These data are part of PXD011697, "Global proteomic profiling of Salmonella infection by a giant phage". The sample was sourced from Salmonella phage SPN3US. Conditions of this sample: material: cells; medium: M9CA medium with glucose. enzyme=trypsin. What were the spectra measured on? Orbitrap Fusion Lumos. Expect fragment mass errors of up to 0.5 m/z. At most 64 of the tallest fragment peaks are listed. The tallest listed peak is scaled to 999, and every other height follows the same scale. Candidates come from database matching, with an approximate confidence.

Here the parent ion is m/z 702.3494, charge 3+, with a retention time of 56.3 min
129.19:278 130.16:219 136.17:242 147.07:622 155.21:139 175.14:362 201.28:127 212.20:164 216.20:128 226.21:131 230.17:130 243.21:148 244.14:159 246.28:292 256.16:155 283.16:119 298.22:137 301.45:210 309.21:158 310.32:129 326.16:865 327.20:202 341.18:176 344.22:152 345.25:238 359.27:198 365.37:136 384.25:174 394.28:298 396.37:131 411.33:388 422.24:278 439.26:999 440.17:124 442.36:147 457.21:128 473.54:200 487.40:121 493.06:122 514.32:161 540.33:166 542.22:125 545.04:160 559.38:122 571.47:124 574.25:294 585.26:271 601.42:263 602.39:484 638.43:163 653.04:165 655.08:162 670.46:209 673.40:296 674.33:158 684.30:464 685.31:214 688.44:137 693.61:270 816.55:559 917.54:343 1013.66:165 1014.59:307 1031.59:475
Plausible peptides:
1) [+26.0157]-QGNLYAGDTQNTNTNQLVK	90%
PTMs: an acetaldehyde adduct on the N-terminus | Precursor error: +3.7 ppm | Backbone bonds with an ion: 15 of 18 | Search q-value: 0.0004 | Neutral mass: 2104.026 Da | Order not shown by the fragments: D8-Q10, N13-T14
Matched peaks:
129.19	y1-H2O
136.17	immonium Y
147.07	y1
155.21	b1
212.20	b2
246.28	y2
298.22	a3
309.21	b3-NH3
326.16	b3
359.27	y3
411.33	a4
422.24	b4-NH3
439.26	b4
440.17	b4 13C
487.40	y4
601.42	y5
602.39	b5
673.40	b6
674.33	b6 13C
688.44	y12^2
816.55	y7
917.54	y8
1014.59	y9-NH3
1031.59	y9